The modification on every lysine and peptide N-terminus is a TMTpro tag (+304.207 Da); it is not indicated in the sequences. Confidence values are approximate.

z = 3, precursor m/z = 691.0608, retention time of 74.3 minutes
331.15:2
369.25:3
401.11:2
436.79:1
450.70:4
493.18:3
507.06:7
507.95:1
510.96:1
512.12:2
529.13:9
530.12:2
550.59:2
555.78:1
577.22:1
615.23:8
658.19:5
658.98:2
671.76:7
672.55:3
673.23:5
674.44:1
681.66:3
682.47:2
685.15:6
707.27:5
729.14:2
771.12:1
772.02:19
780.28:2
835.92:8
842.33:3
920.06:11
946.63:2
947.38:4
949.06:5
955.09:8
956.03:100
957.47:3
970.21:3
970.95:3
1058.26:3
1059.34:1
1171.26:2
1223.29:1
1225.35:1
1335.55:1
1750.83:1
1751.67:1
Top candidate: KYLSELAEQPER
Confidence: 0.99
PTMs: only the fixed ones
Molecular formula: C80[13C]14H153N19[15N]4O28
Calculated mass: 2070.1607 Da
Matched intensity: 34%
Protein's organism: Homo sapiens
Neutral mass: 2070.161 Da
Peptide ends: one end was not made by the enzyme
Assigned peaks:
331.15:2 = ?
369.25:3 = b1^2+
401.11:2 = y3
436.79:1 = ?
450.70:4 = b2^2+
493.18:3 = ?
507.06:7 = ?
507.95:1 = ?
510.96:1 = ?
512.12:2 = ?
529.13:9 = y4
530.12:2 = y4 isotope
550.59:2 = ?
555.78:1 = ?
577.22:1 = ?
615.23:8 = b5^2+
658.19:5 = y5
658.98:2 = ?
671.76:7 = b6^2+
672.55:3 = ?
673.23:5 = ?
674.44:1 = ?
681.66:3 = ?
682.47:2 = ?
685.15:6 = precursor-H2O^3+
707.27:5 = b7^2+
729.14:2 = y6
771.12:1 = ?
772.02:19 = b8^2+
780.28:2 = ?
835.92:8 = b9^2+
842.33:3 = y7
920.06:11 = ?
946.63:2 = ?
947.38:4 = ?
949.06:5 = b11^2+
955.09:8 = ?
956.03:100 = ?
957.47:3 = ?
970.21:3 = ?
970.95:3 = ?
1058.26:3 = y9
1059.34:1 = y9 isotope
1171.26:2 = ?
1223.29:1 = ?
1225.35:1 = ?
1335.55:1 = ?
1750.83:1 = ?
1751.67:1 = ?

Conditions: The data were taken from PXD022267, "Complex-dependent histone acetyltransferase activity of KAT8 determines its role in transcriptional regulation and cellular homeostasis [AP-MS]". Organism: Homo sapiens. Peptides were generated by digestion with trypsin. The fragmentation method was CID, and the measurements were made on Orbitrap Fusion Lumos. The fragment scans are low resolution (about ±0.5 m/z).